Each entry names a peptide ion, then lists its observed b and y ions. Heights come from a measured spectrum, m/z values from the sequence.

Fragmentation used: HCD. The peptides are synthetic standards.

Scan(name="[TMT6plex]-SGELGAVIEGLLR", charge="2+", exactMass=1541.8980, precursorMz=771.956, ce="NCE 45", peak_mz=[175.119,288.203,317.202,374.224,401.287,458.309,503.266,616.350,673.372,700.435,744.409,799.504,843.477,870.541,927.562,956.561,1040.646,1085.604,1142.625,1169.689,1226.710], relInt=[94,12,20,17,4,63,59,19,66,7,100,4,51,4,9,8,9,5,6,1,4], ion=["y1","y2","b1","b2","y3","y4","b3","b4","b5","y6","b6","y7","b7","y8","y9","b8","y10","b9","b10","y11","y12"])

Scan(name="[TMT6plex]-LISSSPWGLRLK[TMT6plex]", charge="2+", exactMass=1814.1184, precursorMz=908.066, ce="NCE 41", peak_mz=[343.254,376.276,456.338,489.360,543.370,549.853,645.461,663.890,717.434,758.545,815.566,1000.567,1001.646,1057.588,1098.698,1170.672,1185.731,1272.763,1326.773,1359.795,1472.879], relInt=[100,36,30,19,21,6,3,6,18,2,7,5,5,4,26,4,15,17,2,30,24], ion=["b1","y1","b2","y2","b3","y7^2","y3","b10^2","b5","y4","y5","b7","y6","b8","y7","b9","y8","y9","b10","y10","y11"])

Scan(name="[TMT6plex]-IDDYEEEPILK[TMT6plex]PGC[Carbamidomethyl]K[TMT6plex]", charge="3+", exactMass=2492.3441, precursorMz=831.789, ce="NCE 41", peak_mz=[343.254,345.694,376.276,458.281,524.323,536.306,573.308,580.865,593.328,685.933,690.381,736.371,865.414,902.493,994.457,1047.639,1123.499,1160.723,1220.552,1333.636,1370.859,1446.720], relInt=[14,1,13,25,7,8,60,6,14,7,100,17,24,3,22,6,25,2,6,5,2,2], ion=["b1","y4^2","y1","b2","y5^2","y2","b3","y6^2","y3","y8^2","y4","b4","b5","b11^2","b6","y5","b7","y6","b8","b9","y8","b10"])

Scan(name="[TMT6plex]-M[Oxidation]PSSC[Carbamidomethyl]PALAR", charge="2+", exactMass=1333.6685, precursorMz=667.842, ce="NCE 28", peak_mz=[175.119,246.156,359.240,377.206,479.742,527.330,561.290,648.322,687.361,774.393,808.353,958.477,976.443,1089.527,1160.564], relInt=[38,3,2,100,3,5,3,3,2,2,8,58,5,2,4], ion=["y1","y2","y3","b1","y9^2","y5","b3","b4","y6","y7","b5","y9","b7","b8","b9"])

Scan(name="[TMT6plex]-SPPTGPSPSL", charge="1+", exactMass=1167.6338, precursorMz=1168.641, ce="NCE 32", peak_mz=[316.187,317.202,414.255,500.271,557.293,612.355,658.341,669.377,755.393,852.446,853.462,1037.547], relInt=[9,12,2,2,4,10,2,10,11,100,11,2], ion=["y3","b1","b2","y5","y6","b4","y7","b5","y8","y9","b7","b9"])